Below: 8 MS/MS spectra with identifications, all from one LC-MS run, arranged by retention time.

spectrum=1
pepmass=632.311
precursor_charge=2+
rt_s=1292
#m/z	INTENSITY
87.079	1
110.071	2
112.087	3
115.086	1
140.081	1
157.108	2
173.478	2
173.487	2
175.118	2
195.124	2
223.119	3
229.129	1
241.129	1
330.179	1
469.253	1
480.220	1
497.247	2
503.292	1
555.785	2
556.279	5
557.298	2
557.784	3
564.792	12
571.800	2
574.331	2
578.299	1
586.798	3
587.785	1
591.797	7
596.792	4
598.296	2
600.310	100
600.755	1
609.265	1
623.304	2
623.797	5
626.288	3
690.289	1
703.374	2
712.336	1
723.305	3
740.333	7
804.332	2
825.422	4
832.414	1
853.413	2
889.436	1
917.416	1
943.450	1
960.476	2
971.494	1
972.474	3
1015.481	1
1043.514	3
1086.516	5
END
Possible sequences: {"RM(ox)QEENITRA": "90%"}
Organism: Homo sapiens
Fragment matches: 574.33 [y5] | 703.37 [y6] | 832.41 [y7] | 960.48 [y8] | 690.29 [b5] | 804.33 [b6] | 917.42 [b7] | 587.79 [b9^2] | 229.13 [y2-NH3] | 330.18 [y3-NH3] | 943.45 [y8-NH3] | 1043.51 [y9-CH4SO] | 497.25 [b4-CH4SO] | 626.29 [b5-CH4SO] | 740.33 [b6-CH4SO] | 853.41 [b7-CH4SO] | 600.31 [precursor-CH4SO^2] | 623.30 [precursor-H2O^2] | 623.80 [precursor-NH3^2] | 112.09 [imm(R-NH3)]

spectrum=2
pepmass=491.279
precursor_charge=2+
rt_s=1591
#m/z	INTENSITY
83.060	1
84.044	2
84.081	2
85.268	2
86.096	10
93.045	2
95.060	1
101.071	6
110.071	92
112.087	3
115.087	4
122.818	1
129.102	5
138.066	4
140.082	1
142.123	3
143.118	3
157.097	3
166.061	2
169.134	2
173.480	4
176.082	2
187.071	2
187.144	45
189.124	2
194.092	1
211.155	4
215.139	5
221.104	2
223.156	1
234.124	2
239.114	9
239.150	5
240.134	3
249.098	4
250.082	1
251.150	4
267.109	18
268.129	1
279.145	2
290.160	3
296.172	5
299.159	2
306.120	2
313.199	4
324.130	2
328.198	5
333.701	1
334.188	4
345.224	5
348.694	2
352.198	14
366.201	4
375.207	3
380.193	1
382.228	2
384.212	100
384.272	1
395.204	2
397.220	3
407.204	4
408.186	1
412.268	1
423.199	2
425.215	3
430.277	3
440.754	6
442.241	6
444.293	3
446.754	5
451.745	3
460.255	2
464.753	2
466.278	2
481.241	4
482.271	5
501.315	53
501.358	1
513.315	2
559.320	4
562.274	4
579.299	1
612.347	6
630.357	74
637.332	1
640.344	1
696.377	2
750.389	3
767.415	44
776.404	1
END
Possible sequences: {"TLHEGVRVA": "99%"}
Organism: Homo sapiens
Fragment matches: 189.12 [y2] | 345.22 [y3] | 444.29 [y4] | 501.32 [y5] | 630.36 [y6] | 767.42 [y7] | 384.21 [y7^2] | 440.75 [y8^2] | 215.14 [b2] | 352.20 [b3] | 481.24 [b4] | 637.33 [b6] | 397.22 [b7^2] | 446.75 [b8^2] | 328.20 [y3-NH3] | 612.35 [y6-H2O] | 750.39 [y7-NH3] | 375.21 [y7-H2O^2] | 334.19 [b3-H2O] | 776.40 [b7-NH3] | 187.14 [a2] | 482.27 [precursor-H2O^2] | 129.10 [internal-GV-CO] | 157.10 [internal-GV] | 187.07 [internal-EG] | 223.16 [internal-LH-CO] | 239.11 [internal-HE-CO] | 249.10 [internal-HE-H2O] | 251.15 [internal-LH] | 267.11 [internal-HE] | 306.12 [internal-HEG-H2O] | 313.20 [internal-GVR] | 324.13 [internal-HEG] | 380.19 [internal-LHE] | 412.27 [internal-GVRV] | 423.20 [internal-HEGV] | 442.24 [internal-EGVR] | 84.04 [imm(E-H2O)] | 86.10 [imm(L/I)] | 110.07 [imm(H)] | 112.09 [imm(R-NH3)]

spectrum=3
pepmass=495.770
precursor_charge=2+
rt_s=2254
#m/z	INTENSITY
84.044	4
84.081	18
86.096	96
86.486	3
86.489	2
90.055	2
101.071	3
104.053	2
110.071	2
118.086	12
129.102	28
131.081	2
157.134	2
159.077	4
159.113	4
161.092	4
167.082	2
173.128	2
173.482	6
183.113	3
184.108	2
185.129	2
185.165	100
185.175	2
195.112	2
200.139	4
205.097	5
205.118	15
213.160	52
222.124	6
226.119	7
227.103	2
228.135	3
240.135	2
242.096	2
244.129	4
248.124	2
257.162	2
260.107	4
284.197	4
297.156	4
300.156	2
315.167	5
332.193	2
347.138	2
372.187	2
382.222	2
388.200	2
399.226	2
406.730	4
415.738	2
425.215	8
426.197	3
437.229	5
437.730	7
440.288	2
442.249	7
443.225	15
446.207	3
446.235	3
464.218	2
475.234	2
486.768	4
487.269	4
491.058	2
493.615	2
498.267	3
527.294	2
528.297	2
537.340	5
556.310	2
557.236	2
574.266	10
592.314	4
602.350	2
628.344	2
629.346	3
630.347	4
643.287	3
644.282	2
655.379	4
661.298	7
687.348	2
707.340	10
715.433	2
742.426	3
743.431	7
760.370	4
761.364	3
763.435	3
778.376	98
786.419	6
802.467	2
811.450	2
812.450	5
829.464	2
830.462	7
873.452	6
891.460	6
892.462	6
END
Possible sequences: {"VIADKQMSV": "99%"}
Organism: Homo sapiens
Fragment matches: 118.09 [y1] | 205.12 [y2] | 464.22 [y4] | 592.31 [y5] | 707.34 [y6] | 778.38 [y7] | 891.46 [y8] | 446.24 [y8^2] | 213.16 [b2] | 284.20 [b3] | 399.23 [b4] | 655.38 [b6] | 786.42 [b7] | 873.45 [b8] | 437.23 [b8^2] | 446.21 [y4-H2O] | 760.37 [y7-H2O] | 185.17 [a2] | 486.77 [precursor-H2O^2] | 157.13 [internal-IA-CO] | 185.13 [internal-IA] | 244.13 [internal-DK] | 257.16 [internal-KQ] | 260.11 [internal-QM] | 300.16 [internal-IAD] | 315.17 [internal-ADK] | 347.14 [internal-QMS] | 372.19 [internal-DKQ] | 388.20 [internal-KQM] | 443.23 [internal-ADKQ] | 475.23 [internal-KQMS] | 84.04 [imm(Q-NH3)] | 84.08 [imm(K-NH3)] | 86.10 [imm(L/I)] | 101.07 [imm(Q)] | 104.05 [imm(M)] | 487.27 [precursor-H2O^2 13C] | 892.46 [y8 13C]

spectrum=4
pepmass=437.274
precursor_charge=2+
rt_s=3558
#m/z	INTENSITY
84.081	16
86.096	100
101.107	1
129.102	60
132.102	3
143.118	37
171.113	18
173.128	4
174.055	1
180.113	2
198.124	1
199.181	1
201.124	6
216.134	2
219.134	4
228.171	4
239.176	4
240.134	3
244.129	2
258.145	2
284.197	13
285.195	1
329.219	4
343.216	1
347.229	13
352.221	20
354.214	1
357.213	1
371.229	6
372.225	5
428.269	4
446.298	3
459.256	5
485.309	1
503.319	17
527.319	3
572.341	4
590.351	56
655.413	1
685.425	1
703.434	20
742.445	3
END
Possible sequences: {"GLISGVKSL": "99%"}
Organism: Homo sapiens
Fragment matches: 132.10 [y1] | 219.13 [y2] | 347.23 [y3] | 446.30 [y4] | 503.32 [y5] | 590.35 [y6] | 703.43 [y7] | 352.22 [y7^2] | 171.11 [b2] | 284.20 [b3] | 371.23 [b4] | 527.32 [b6] | 655.41 [b7] | 742.45 [b8] | 201.12 [y2-H2O] | 329.22 [y3-H2O] | 485.31 [y5-H2O] | 572.34 [y6-H2O] | 685.43 [y7-H2O] | 343.22 [y7-H2O^2] | 143.12 [a2] | 428.27 [precursor-H2O^2] | 198.12 [internal-KS-H2O] | 216.13 [internal-KS] | 228.17 [internal-VK] | 240.13 [internal-ISG-H2O] | 244.13 [internal-SGV] | 258.15 [internal-ISG] | 285.20 [internal-GVK] | 357.21 [internal-ISGV] | 372.23 [internal-SGVK] | 84.08 [imm(K-NH3)] | 86.10 [imm(L/I)] | 101.11 [imm(K)]

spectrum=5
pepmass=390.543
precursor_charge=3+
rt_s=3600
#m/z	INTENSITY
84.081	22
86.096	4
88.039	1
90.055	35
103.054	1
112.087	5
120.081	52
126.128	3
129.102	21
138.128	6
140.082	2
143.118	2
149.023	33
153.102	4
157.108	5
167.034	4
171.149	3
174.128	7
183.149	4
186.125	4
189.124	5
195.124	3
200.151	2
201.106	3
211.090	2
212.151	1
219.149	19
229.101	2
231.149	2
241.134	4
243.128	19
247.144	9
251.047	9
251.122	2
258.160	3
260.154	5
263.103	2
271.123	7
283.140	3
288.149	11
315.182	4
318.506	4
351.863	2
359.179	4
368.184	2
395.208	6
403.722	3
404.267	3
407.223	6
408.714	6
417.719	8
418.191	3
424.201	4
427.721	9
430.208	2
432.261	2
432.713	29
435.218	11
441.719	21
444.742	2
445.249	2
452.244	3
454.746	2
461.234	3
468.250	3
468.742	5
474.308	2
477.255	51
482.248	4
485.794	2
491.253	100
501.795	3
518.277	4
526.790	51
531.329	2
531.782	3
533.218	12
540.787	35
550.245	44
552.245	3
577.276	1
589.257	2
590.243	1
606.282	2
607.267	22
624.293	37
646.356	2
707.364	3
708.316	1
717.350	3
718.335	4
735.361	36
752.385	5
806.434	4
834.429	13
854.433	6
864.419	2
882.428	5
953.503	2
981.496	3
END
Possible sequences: {"RMFDGKFVVA": "99%"}
Organism: Homo sapiens
Fragment matches: 90.06 [y1] | 189.12 [y2] | 288.15 [b2] | 435.22 [b3] | 550.25 [b4] | 607.27 [b5] | 735.36 [b6] | 368.18 [b6^2] | 882.43 [b7] | 441.72 [b7^2] | 981.50 [b8] | 491.25 [b8^2] | 540.79 [b9^2] | 271.12 [b2-NH3] | 418.19 [b3-NH3] | 533.22 [b4-NH3] | 589.26 [b5-H2O] | 590.24 [b5-NH3] | 717.35 [b6-H2O] | 718.34 [b6-NH3] | 359.18 [b6-H2O^2] | 864.42 [b7-H2O] | 432.71 [b7-H2O^2] | 482.25 [b8-H2O^2] | 531.78 [b9-H2O^2] | 260.15 [a2] | 407.22 [a3] | 707.36 [a6] | 854.43 [a7] | 953.50 [a8] | 186.13 [internal-GK] | 219.15 [internal-FV-CO] | 247.14 [internal-FV] | 263.10 [internal-FD] | 432.26 [internal-GKFV] | 474.31 [internal-KFVV] | 84.08 [imm(K-NH3)] | 88.04 [imm(D)] | 112.09 [imm(R-NH3)] | 120.08 [imm(F)]

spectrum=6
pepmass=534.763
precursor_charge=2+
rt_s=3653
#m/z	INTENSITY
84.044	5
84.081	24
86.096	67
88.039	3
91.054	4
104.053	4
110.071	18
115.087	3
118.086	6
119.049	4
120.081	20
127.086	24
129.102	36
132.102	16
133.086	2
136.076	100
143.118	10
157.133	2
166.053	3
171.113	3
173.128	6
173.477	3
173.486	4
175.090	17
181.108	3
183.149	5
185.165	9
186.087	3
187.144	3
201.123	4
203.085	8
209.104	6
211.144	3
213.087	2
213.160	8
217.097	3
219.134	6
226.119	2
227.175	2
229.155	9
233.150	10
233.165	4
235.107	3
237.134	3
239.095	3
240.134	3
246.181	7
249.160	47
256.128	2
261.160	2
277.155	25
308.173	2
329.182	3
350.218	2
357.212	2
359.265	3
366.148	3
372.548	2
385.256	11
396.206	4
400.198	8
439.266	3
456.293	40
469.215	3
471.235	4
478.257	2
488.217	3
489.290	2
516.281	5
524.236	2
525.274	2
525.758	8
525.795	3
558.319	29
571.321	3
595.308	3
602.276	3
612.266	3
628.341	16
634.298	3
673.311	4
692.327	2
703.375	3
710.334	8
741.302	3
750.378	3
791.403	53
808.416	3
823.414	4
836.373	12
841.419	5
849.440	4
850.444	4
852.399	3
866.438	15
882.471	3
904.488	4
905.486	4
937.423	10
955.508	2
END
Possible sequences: {"AMYVHAYTL": "99%"}
Organism: Homo sapiens
Fragment matches: 132.10 [y1] | 233.15 [y2] | 703.38 [y6] | 866.44 [y7] | 203.09 [b2] | 366.15 [b3] | 602.28 [b5] | 673.31 [b6] | 836.37 [b7] | 937.42 [b8] | 469.22 [b8^2] | 175.09 [a2] | 525.76 [precursor-H2O^2] | 308.17 [internal-VHA] | 400.20 [internal-YVH] | 471.24 [internal-YVHA] | 86.10 [imm(L/I)] | 104.05 [imm(M)] | 110.07 [imm(H)] | 136.08 [imm(Y)]

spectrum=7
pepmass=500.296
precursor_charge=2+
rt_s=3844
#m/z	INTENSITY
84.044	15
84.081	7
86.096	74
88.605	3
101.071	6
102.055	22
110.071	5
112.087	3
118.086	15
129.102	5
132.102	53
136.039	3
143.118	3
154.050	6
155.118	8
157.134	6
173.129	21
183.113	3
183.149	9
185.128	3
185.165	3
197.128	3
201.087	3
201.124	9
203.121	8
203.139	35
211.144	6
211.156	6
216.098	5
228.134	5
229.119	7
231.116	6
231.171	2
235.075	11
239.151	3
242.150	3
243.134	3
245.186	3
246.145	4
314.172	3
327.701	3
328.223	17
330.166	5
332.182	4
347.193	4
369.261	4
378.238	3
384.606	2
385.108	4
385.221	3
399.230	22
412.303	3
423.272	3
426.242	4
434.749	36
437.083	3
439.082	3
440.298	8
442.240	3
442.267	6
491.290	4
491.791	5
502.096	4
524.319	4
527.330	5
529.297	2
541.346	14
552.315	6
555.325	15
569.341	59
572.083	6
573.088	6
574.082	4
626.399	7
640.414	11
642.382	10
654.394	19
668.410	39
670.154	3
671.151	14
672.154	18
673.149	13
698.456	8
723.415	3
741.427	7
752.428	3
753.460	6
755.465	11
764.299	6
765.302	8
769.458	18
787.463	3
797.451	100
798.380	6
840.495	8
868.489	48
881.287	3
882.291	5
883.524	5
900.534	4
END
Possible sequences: {"RVLAEVEAL": "99%"}
Organism: Homo sapiens
Fragment matches: 132.10 [y1] | 203.14 [y2] | 332.18 [y3] | 369.26 [b3] | 440.30 [b4] | 569.34 [b5] | 668.41 [b6] | 797.45 [b7] | 399.23 [b7^2] | 868.49 [b8] | 434.75 [b8^2] | 185.13 [y2-H2O] | 314.17 [y3-H2O] | 239.15 [b2-NH3] | 423.27 [b4-NH3] | 552.32 [b5-NH3] | 412.30 [a4] | 541.35 [a5] | 640.41 [a6] | 769.46 [a7] | 840.50 [a8] | 491.29 [precursor-H2O^2] | 201.09 [internal-AE] | 201.12 [internal-EV-CO] | 229.12 [internal-EV] | 84.04 [imm(E-H2O)] | 86.10 [imm(L/I)] | 102.06 [imm(E)] | 112.09 [imm(R-NH3)]

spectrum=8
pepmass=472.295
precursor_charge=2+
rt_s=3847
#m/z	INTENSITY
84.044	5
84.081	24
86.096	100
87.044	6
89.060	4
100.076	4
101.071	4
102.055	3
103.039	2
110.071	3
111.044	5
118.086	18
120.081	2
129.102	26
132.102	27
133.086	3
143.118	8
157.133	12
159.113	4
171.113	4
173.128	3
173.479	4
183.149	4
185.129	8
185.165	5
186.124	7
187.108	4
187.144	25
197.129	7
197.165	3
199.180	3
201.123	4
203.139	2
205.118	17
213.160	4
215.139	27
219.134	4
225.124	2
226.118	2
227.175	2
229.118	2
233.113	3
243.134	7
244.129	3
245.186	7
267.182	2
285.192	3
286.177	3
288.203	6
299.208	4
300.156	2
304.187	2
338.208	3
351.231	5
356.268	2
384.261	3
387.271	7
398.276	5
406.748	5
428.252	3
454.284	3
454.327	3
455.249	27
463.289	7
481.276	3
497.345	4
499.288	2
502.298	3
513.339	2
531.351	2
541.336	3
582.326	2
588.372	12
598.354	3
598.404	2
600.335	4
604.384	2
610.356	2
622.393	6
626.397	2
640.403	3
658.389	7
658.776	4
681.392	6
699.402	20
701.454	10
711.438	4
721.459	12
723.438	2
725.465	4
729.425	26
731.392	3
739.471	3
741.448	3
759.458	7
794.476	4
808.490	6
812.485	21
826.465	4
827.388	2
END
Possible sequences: {"ELLGKVVSV": "99%"}
Organism: Homo sapiens
Fragment matches: 118.09 [y1] | 205.12 [y2] | 304.19 [y3] | 531.35 [y5] | 588.37 [y6] | 701.45 [y7] | 351.23 [y7^2] | 243.13 [b2] | 541.34 [b5] | 640.40 [b6] | 739.47 [b7] | 100.08 [y1-H2O] | 187.11 [y2-H2O] | 286.18 [y3-H2O] | 513.34 [y5-H2O] | 225.12 [b2-H2O] | 338.21 [b3-H2O] | 622.39 [b6-H2O] | 721.46 [b7-H2O] | 808.49 [b8-H2O] | 102.06 [a1] | 215.14 [a2] | 463.29 [precursor-H2O^2] | 285.19 [internal-GKV] | 299.21 [internal-LGK] | 384.26 [internal-GKVV] | 398.28 [internal-LGKV] | 84.04 [imm(E-H2O)] | 84.08 [imm(K-NH3)] | 86.10 [imm(L/I)]

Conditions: The biological source of the sample is Homo sapiens. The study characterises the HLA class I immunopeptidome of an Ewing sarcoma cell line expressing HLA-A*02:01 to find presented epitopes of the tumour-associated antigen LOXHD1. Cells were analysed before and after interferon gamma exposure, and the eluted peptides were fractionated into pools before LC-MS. Recorded for this sample: run type: fraction series; strain: SK-N-MC expressing HLA-A*02:01; material: cells; health: Ewing sarcoma; treatment: interferon gamma; dose: 100 IU/mL; time: 24 h; extract: HLA class I peptides (bb7.2 immunoprecipitation); fraction: 1. Keep in mind that nobody digested this sample with a protease before measuring it. Acquisition: HCD on Orbitrap Fusion.